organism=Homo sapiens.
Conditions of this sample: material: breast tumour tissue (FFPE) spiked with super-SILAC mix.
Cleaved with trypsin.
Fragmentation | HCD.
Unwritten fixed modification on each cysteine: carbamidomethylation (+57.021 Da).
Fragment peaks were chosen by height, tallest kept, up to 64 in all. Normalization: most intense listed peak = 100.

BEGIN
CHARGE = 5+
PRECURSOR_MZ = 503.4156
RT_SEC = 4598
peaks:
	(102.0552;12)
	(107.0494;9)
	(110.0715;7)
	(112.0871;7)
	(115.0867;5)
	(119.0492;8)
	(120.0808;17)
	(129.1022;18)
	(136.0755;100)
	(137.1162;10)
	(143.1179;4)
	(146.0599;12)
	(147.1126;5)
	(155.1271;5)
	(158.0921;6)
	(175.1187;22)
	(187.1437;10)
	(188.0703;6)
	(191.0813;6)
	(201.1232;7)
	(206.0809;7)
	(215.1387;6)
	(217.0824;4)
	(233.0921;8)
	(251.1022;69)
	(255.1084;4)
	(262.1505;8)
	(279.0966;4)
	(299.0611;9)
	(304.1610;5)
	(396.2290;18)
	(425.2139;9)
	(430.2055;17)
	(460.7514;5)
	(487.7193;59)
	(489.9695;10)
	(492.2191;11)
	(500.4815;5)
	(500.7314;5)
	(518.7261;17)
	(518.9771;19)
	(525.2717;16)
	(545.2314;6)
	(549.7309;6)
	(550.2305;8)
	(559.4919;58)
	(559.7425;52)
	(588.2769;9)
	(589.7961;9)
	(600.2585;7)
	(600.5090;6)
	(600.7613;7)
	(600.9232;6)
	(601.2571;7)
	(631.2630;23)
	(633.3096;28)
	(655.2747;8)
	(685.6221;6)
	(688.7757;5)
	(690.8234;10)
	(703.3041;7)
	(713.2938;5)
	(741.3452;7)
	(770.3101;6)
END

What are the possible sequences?
DYYDRGYDRGYDDRDYYSR, 99%

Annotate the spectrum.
[(112.0871, "R-NH3 immonium"), (136.0755, "Y immonium"), (158.0921, "y1-NH3"), (175.1187, "y1"), (251.1022, "a2"), (262.1505, "y2"), (279.0966, "b2"), (425.2139, "y3"), (430.2055, "y6^2+"), (487.7193, "y7^2+"), (492.2191, "internal YDRG"), (545.2314, "y8^2+"), (588.2769, "y4"), (600.9232, "y14^3+"), (601.2571, "y14^3+ M+1"), (631.2630, "b10^2+"), (655.2747, "y10^2+"), (703.3041, "y5"), (713.2938, "b5"), (770.3101, "b6")]

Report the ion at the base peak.
The signal at m/z 136.0755 corresponds to Y immonium, namely the immonium ion of tyrosine.

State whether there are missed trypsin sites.
After R5, R9 and R14; 3 in total.

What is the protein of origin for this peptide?
Transformer-2 protein homolog beta (TRA2B, P62995), residues 220 to 238.